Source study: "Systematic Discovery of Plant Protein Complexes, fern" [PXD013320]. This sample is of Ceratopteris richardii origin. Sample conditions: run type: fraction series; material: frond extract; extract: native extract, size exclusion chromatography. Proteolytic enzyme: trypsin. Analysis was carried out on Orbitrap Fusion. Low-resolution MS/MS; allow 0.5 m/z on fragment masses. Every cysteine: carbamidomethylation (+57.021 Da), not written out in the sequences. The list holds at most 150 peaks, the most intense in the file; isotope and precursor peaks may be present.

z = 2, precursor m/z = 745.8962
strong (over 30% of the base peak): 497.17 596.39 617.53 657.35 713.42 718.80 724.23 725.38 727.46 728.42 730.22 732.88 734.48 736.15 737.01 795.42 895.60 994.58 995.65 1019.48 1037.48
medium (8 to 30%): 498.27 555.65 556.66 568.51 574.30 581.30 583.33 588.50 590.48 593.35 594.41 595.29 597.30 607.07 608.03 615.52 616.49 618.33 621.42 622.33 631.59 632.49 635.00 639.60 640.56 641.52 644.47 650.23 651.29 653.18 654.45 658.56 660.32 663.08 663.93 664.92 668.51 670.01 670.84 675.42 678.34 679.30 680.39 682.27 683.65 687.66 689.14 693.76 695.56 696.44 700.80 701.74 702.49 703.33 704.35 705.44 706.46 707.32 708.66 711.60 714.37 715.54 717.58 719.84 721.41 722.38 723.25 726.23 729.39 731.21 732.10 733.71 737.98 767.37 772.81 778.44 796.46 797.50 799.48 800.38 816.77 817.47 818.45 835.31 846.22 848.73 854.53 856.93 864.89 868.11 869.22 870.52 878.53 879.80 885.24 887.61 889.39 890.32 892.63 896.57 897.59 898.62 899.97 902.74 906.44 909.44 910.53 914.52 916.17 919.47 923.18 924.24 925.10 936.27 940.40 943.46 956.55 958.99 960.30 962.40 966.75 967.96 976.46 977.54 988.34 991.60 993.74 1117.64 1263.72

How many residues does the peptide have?
It has 13 residues.

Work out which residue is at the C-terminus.
It is histidine (H).

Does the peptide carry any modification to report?
No, none.

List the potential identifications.
VQLLEIAQVPDEH
Confidence in the match: 0.99

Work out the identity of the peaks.
497.17: y4; 596.39: y5; 724.23: y6; 795.42: y7; 1037.48: y9; 1263.72: y11; 583.33: b5; 696.44: b6; 767.37: b7; 895.60: b8; 994.58: b9; 498.27: y4 iso1; 597.30: y5 iso1; 725.38: y6 iso1; 796.46: y7 iso1; 896.57: b8 iso1; 995.65: b9 iso1

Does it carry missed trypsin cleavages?
No missed sites.

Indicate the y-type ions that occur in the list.
y4, y5, y6, y7, y9 and y11.

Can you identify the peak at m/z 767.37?
The identity of the m/z 767.37 peak is b7: the first 7 residues (VQLLEIA), charge 1+.